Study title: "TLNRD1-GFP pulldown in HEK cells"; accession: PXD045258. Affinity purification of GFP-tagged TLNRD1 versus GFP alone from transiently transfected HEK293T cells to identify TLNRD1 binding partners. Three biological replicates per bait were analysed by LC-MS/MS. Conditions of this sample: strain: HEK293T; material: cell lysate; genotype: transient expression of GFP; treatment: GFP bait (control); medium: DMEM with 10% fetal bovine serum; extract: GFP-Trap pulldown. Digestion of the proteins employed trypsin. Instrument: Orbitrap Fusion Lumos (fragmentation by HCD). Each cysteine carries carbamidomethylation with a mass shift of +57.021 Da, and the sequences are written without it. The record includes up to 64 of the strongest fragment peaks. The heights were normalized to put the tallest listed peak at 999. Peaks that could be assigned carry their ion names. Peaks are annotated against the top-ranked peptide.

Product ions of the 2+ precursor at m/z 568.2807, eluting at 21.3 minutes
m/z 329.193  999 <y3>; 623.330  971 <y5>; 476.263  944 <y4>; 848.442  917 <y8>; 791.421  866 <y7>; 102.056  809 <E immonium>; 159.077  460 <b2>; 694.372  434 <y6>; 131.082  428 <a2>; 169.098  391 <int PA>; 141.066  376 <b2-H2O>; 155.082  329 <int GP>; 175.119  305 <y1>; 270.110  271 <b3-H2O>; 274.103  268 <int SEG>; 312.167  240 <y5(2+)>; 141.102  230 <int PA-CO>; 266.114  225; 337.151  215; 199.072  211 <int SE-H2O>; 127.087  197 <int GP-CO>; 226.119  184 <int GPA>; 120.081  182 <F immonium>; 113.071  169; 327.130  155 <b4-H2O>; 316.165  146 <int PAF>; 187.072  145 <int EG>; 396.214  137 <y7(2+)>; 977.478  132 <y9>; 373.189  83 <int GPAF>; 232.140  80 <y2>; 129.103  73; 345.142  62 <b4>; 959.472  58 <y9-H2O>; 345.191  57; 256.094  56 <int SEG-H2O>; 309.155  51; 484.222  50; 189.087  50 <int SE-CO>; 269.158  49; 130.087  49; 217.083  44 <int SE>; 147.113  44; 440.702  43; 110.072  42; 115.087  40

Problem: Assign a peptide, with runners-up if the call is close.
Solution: ASEGPAFFPGR
Confidence: near certain, 99%

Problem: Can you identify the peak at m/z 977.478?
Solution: The annotation at m/z 977.478 is y9, which stands for the last 9 residues (EGPAFFPGR), charge 1+.

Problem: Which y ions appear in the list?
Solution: y1, y2, y3, y4, y5, y6, y7, y8 and y9.

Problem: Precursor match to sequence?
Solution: With a calculated m/z of 568.2802, the error comes to +0.9 ppm.

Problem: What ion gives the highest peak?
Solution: That's y3 at m/z 329.193, in other words the last 3 residues (PGR), charge 1+.